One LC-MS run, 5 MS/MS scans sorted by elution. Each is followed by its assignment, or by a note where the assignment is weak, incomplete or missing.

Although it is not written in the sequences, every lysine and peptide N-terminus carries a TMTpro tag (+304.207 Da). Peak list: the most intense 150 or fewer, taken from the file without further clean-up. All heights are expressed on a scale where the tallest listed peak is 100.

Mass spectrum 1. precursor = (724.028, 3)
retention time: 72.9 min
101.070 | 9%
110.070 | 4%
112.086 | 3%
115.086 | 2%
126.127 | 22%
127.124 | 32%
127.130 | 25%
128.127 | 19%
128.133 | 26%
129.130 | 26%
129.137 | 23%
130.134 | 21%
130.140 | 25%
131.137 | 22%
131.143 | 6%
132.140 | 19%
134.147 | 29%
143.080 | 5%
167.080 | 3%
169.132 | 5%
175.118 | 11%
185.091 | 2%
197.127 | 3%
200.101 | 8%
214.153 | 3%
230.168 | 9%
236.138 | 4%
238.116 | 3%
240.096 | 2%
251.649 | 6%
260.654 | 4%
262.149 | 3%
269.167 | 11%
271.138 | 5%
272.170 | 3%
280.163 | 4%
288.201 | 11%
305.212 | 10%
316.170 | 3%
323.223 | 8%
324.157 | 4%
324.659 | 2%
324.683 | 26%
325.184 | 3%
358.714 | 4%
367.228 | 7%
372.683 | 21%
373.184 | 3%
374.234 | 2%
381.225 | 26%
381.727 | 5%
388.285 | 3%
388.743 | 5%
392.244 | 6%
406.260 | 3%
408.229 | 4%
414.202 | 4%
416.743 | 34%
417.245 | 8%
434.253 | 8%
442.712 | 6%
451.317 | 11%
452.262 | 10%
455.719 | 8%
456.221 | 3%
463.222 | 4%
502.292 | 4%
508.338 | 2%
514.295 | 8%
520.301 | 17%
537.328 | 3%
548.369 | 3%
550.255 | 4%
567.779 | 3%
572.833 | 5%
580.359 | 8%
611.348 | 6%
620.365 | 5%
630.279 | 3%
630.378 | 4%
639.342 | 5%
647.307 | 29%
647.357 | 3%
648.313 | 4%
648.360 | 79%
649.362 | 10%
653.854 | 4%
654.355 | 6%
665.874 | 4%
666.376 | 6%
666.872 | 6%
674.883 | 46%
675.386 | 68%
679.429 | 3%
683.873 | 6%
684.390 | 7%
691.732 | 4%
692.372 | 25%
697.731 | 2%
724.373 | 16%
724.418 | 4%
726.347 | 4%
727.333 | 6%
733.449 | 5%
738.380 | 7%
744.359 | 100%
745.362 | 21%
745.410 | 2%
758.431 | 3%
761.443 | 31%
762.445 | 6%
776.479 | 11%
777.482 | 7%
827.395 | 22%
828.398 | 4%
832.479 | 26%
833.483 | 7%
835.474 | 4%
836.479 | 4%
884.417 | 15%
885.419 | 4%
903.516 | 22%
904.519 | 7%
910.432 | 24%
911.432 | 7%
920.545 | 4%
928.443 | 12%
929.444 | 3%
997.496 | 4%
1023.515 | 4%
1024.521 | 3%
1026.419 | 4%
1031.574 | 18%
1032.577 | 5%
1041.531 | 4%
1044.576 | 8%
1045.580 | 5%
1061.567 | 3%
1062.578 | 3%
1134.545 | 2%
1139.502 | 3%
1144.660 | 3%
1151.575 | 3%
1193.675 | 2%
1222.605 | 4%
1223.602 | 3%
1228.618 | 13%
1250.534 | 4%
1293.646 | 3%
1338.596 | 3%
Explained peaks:
  101.070 imm. Q
  112.086 imm. R-NH3
  115.086 internal-AA-CO
  126.127 tag reporter
  127.124 tag reporter
  127.130 tag reporter
  128.127 tag reporter
  128.133 tag reporter
  129.130 tag reporter
  129.137 tag reporter
  130.134 tag reporter
  130.140 tag reporter
  131.137 tag reporter
  131.143 tag reporter
  132.140 tag reporter
  134.147 tag reporter
  143.080 internal-AA
  167.080 internal-PS-H2O
  175.118 y1
  185.091 internal-PS
  200.101 internal-AQ
  262.149 y2
  271.138 internal-AAQ
  305.212 intact tag
  324.157 y6^2
  324.659 y6^2+i
  372.683 y7^2
  373.184 y7^2+i
  392.244 b1
  414.202 y8-H3PO4^2
  463.222 y4
  502.292 b2-H2O
  520.301 b2
  550.255 y5
  620.365 a3
  630.279 y6-NH3
  647.307 y6
  648.313 y6+i
  648.360 b3
  649.362 b3+i
  726.347 y7-H2O
  727.333 y7-NH3
  733.449 a4
  744.359 y7
  745.362 y7+i
  761.443 b4
  762.445 b4+i
  827.395 y8-H3PO4
  828.398 y8-H3PO4+i
  832.479 b5
  833.483 b5+i
  903.516 b6
  904.519 b6+i
  928.443 y9-H3PO4
  929.444 y9-H3PO4+i
  1026.419 y9
  1031.574 b7
  1032.577 b7+i
  1041.531 y10-H3PO4
  1139.502 y10
  1144.660 b8
  1250.534 y11-NH3
  1338.596 y12
First choice: SQQIAAQLTT(ph)PPSSNSR
Estimated probability: 99%
Matched intensity: 57%
Bond coverage: 14 of 16

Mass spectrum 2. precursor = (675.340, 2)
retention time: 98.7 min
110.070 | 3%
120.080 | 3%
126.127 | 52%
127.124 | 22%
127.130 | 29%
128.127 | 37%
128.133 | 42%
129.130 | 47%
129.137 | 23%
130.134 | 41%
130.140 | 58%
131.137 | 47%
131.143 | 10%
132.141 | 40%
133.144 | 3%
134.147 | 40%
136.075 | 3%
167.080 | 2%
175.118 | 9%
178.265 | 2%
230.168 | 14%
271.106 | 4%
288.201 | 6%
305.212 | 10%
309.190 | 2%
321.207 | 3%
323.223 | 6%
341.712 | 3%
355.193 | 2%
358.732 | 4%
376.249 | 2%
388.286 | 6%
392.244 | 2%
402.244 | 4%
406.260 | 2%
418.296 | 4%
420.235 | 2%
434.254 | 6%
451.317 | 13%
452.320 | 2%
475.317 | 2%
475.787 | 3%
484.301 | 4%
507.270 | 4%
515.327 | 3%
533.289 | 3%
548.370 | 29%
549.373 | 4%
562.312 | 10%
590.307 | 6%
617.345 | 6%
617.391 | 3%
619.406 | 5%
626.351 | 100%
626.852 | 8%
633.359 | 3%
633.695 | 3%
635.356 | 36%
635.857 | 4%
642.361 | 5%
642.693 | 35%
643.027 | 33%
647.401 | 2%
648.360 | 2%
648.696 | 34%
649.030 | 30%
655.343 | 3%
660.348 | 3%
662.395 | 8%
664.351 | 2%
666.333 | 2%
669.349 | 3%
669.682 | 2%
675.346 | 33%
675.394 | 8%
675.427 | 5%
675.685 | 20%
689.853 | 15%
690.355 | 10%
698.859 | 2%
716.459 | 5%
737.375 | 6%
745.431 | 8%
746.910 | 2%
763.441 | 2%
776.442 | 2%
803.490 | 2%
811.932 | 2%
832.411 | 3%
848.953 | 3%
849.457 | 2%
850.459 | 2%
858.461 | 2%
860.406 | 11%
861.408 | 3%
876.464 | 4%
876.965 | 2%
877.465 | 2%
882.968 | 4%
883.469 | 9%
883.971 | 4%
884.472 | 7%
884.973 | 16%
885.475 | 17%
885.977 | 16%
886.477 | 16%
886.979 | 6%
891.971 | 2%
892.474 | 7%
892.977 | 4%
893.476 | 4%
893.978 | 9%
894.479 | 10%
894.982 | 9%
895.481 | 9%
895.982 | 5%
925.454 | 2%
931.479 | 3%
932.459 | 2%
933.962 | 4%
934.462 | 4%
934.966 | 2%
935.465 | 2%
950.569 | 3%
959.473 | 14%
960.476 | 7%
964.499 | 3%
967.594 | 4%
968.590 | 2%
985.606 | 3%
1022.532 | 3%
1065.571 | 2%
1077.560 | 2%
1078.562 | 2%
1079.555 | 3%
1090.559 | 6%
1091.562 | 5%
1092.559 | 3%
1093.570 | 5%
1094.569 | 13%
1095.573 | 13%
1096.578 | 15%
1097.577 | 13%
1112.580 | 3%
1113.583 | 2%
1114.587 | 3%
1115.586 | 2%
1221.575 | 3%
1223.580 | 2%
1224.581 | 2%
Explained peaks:
  120.080 imm. F
  126.127 tag reporter
  127.124 tag reporter
  127.130 tag reporter
  128.127 tag reporter
  128.133 tag reporter
  129.130 tag reporter
  129.137 tag reporter
  130.134 tag reporter
  130.140 tag reporter
  131.137 tag reporter
  131.143 tag reporter
  132.141 tag reporter
  133.144 tag reporter
  134.147 tag reporter
  175.118 y1
  288.201 y2
  305.212 intact tag
  392.244 b1
  402.244 y3
  507.270 b2
  515.327 y4
  590.307 b3-H3PO4
  626.351 parent-H3PO4^2
  626.852 parent-H3PO4^2+i
  662.395 y5
  666.333 parent-H2O^2
  737.375 b4-H3PO4
  745.431 y6-H3PO4
  964.499 b6-H3PO4
First choice: SDT(ph)FINLR
Estimated probability: 95%
Matched intensity: 45%
Bond coverage: 7 of 7
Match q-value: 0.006

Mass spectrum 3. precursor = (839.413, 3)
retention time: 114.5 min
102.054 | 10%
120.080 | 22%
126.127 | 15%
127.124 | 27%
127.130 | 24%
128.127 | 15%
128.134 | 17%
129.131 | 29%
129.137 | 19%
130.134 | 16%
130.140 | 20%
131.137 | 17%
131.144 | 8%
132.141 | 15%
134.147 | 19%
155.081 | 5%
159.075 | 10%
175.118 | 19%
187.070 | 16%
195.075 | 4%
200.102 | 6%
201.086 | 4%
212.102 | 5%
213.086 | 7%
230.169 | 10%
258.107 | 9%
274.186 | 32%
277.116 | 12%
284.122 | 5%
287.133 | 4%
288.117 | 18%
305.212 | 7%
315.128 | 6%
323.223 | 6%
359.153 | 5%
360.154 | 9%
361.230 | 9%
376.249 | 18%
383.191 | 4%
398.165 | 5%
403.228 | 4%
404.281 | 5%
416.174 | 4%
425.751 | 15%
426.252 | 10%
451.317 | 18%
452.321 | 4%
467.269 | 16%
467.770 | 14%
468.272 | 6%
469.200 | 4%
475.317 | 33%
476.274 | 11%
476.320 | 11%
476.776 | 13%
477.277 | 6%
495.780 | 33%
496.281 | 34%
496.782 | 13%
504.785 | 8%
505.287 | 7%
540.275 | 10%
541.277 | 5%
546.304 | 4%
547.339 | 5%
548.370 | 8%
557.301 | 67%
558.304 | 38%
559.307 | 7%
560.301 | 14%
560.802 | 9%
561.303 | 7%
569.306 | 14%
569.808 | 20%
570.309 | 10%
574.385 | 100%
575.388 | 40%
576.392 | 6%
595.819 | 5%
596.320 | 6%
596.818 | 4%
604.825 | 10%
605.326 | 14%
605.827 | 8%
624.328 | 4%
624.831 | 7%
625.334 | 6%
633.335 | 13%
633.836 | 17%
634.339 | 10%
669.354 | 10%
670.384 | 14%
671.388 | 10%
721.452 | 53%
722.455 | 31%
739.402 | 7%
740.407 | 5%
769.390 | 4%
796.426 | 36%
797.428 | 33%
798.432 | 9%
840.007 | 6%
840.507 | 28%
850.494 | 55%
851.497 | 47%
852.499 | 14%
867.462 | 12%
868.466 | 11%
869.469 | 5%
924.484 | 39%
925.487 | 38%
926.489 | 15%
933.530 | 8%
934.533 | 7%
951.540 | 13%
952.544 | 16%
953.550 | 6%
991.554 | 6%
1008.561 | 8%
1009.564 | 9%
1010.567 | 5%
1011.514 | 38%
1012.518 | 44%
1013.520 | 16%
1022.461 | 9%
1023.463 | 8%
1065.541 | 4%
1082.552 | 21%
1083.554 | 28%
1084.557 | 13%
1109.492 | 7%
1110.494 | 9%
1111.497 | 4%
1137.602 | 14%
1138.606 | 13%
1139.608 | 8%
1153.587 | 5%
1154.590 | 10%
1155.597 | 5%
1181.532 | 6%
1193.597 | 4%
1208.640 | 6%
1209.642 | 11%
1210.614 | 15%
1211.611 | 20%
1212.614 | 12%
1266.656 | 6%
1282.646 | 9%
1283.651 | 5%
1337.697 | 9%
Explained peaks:
  102.054 imm. E
  120.080 imm. F
  126.127 tag reporter
  127.124 tag reporter
  127.130 tag reporter
  128.127 tag reporter
  128.134 tag reporter
  129.131 tag reporter
  129.137 tag reporter
  130.134 tag reporter
  130.140 tag reporter
  131.137 tag reporter
  131.144 tag reporter
  132.141 tag reporter
  134.147 tag reporter
  155.081 internal-PG
  159.075 internal-TG
  175.118 y1
  187.070 internal-GE
  200.102 internal-AGA
  201.086 internal-EA
  258.107 internal-GEA
  274.186 y2
  277.116 internal-FE
  284.122 internal-PGE
  287.133 internal-GAAS
  288.117 internal-ETG
  305.212 intact tag
  315.128 internal-GEAG
  359.153 internal-TGEA
  376.249 b1
  383.191 internal-PGEV
  403.228 y3
  475.317 b2
  476.320 b2+i
  540.275 y5-NH3
  541.277 y5-NH3+i
  557.301 y5
  558.304 y5+i
  559.307 y5+2i
  574.385 b3
  575.388 b3+i
  576.392 b3+2i
  670.384 y6
  671.388 y6+i
  721.452 b4
  722.455 b4+i
  739.402 y7-H3PO4
  740.407 y7-H3PO4+i
  796.426 y8-H3PO4
  797.428 y8-H3PO4+i
  798.432 y8-H3PO4+2i
  850.494 b5
  851.497 b5+i
  852.499 b5+2i
  867.462 y9-H3PO4
  868.466 y9-H3PO4+i
  869.469 y9-H3PO4+2i
  924.484 y10-H3PO4
  925.487 y10-H3PO4+i
  926.489 y10-H3PO4+2i
  933.530 b6-H2O
  934.533 b6-H2O+i
  951.540 b6
  1008.561 b7
  1009.564 b7+i
  1010.567 b7+2i
  1011.514 y11-H3PO4
  1012.518 y11-H3PO4+i
  1013.520 y11-H3PO4+2i
  1022.461 y10
  1023.463 y10+i
  1082.552 y12-H3PO4
  1083.554 y12-H3PO4+i
  1084.557 y12-H3PO4+2i
  1109.492 y11
  1110.494 y11+i
  1111.497 y11+2i
  1137.602 b8
  1138.606 b8+i
  1139.608 b8+2i
  1153.587 y13-H3PO4
  1208.640 b9
  1210.614 y14-H3PO4
  1211.611 y14-H3PO4+i
  1212.614 y14-H3PO4+2i
First choice: AVVFETGEAGAASGAGS(ph)LPGEVR
Estimated probability: 99%
Matched intensity: 72%
Bond coverage: 16 of 22
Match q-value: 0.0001

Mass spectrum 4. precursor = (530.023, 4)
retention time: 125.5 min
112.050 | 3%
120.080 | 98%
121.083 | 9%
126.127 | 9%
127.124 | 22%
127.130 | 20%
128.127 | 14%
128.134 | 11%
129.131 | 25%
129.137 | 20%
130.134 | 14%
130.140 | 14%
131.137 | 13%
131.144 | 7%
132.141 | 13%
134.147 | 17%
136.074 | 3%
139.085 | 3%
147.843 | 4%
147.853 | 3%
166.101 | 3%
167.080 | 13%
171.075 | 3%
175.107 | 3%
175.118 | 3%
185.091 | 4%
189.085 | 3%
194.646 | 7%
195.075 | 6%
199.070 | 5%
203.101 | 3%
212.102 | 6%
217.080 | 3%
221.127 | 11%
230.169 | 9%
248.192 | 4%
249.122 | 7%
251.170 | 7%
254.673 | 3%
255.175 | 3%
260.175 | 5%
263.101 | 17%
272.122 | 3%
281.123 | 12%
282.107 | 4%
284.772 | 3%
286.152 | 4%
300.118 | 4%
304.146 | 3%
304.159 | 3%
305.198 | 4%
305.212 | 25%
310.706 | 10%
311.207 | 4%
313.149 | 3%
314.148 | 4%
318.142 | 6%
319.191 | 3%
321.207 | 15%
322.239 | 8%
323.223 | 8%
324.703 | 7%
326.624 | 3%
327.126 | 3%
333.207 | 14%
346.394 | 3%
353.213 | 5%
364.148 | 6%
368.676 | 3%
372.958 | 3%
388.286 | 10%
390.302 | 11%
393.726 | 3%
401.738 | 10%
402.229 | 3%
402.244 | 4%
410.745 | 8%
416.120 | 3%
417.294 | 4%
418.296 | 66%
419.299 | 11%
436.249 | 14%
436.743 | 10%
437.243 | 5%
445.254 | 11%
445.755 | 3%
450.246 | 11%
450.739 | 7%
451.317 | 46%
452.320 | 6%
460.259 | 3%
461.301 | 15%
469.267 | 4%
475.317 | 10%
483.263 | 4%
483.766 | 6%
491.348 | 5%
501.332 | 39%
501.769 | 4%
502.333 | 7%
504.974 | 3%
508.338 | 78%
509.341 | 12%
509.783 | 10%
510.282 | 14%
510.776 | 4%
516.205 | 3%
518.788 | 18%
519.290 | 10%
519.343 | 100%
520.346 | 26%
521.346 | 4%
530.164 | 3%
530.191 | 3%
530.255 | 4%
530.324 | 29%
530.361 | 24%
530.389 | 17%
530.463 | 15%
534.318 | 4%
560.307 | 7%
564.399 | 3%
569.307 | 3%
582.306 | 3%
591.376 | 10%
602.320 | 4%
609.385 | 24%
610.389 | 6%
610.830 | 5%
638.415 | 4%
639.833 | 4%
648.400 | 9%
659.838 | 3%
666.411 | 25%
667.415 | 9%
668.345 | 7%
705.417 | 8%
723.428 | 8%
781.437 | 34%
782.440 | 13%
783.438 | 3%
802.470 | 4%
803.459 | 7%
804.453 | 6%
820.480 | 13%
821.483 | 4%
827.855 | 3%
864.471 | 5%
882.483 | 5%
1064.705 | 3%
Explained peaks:
  120.080 imm. F
  121.083 imm. F+i
  126.127 tag reporter
  127.124 tag reporter
  127.130 tag reporter
  128.127 tag reporter
  128.134 tag reporter
  129.131 tag reporter
  129.137 tag reporter
  130.134 tag reporter
  130.140 tag reporter
  131.137 tag reporter
  131.144 tag reporter
  132.141 tag reporter
  134.147 tag reporter
  175.107 internal-TT-CO
  185.091 internal-TT-H2O
  189.085 internal-DT-CO
  199.070 internal-DT-H2O
  203.101 internal-TT
  212.102 internal-PN
  217.080 internal-DT
  221.127 internal-TF-CO
  249.122 internal-TF
  254.673 y2^2
  263.101 internal-FD
  305.198 y3^2
  305.212 intact tag
  313.149 internal-PNT
  353.213 y4-H2O^2
  364.148 internal-TFD
  390.302 a1
  401.738 y5-H2O^2
  402.229 y5-NH3^2
  402.244 y5-H2O^2+i
  410.745 y5^2
  416.120 internal-TFS(ph)
  418.296 b1
  419.299 b1+i
  445.254 y6-H3PO4^2
  445.755 y6-H3PO4^2+i
  451.317 y1
  452.320 y1+i
  491.348 a2
  501.332 b2-H2O
  502.333 b2-H2O+i
  508.338 y2
  509.341 y2+i
  518.788 y7-H3PO4^2
  519.290 y7-H3PO4^2+i
  519.343 b2
  520.346 b2+i
  521.346 b2+2i
  569.307 y8-H3PO4^2
  591.376 y3-H2O
  609.385 y3
  610.389 y3+i
  638.415 a3
  648.400 b3-H2O
  666.411 b3
  667.415 b3+i
  705.417 y4-H2O
  723.428 y4
  781.437 b4
  782.440 b4+i
  783.438 b4+2i
  802.470 y5-H2O
  803.459 y5-NH3
  820.480 y5
  821.483 y5+i
  864.471 b5-H2O
  882.483 b5
First choice: LTFDTTFS(ph)PNTGK
Estimated probability: 98%
Matched intensity: 69%
Bond coverage: 10 of 12

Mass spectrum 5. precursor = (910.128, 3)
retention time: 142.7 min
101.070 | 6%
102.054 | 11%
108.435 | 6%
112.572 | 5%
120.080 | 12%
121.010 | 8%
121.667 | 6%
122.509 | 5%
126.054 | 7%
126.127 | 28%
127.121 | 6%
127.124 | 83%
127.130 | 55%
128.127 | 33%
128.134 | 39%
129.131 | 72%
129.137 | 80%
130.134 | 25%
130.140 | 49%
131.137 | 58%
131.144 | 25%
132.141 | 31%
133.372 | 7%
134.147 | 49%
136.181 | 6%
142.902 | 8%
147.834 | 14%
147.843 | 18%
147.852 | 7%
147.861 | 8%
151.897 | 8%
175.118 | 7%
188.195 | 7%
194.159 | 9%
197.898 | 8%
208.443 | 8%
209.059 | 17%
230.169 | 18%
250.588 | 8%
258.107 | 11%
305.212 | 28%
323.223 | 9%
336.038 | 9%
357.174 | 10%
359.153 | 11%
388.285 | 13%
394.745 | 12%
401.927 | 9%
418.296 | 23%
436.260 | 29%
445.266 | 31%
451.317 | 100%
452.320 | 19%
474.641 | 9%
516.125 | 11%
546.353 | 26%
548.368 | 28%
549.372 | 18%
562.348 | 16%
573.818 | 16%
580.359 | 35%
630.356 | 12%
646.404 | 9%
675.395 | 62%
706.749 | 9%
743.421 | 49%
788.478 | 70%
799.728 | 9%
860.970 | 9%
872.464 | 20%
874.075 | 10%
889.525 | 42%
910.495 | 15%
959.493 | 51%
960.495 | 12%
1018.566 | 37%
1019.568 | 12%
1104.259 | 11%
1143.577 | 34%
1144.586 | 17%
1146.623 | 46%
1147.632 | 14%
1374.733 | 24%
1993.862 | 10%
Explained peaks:
  101.070 imm. Q
  102.054 imm. E
  126.127 tag reporter
  127.121 tag reporter
  127.124 tag reporter
  127.130 tag reporter
  128.127 tag reporter
  128.134 tag reporter
  129.131 tag reporter
  129.137 tag reporter
  130.134 tag reporter
  130.140 tag reporter
  131.137 tag reporter
  131.144 tag reporter
  132.141 tag reporter
  134.147 tag reporter
  258.107 internal-QE
  305.212 intact tag
  357.174 internal-QLD
  359.153 internal-TEQ
  418.296 b1
  451.317 y1
  452.320 y1+i
  546.353 b2
  562.348 y2-H2O
  580.359 y2
  675.395 b3
  743.421 y3
  788.478 b4
  872.464 y4
  889.525 b5
  959.493 y5
  960.495 y5+i
  1018.566 b6
  1019.568 b6+i
  1143.577 y7-H3PO4
  1144.586 y7-H3PO4+i
  1146.623 b7
  1147.632 b7+i
  1374.733 b9
First choice: IQEITEQLDIT(ph)TSEYEK
Estimated probability: 55%
Lower-ranked matches: IQEITEQLDITT(ph)SEYEK [40%]

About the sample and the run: Recorded for this sample: fraction: 7. Proteins were digested with trypsin. Fragmentation mode: HCD.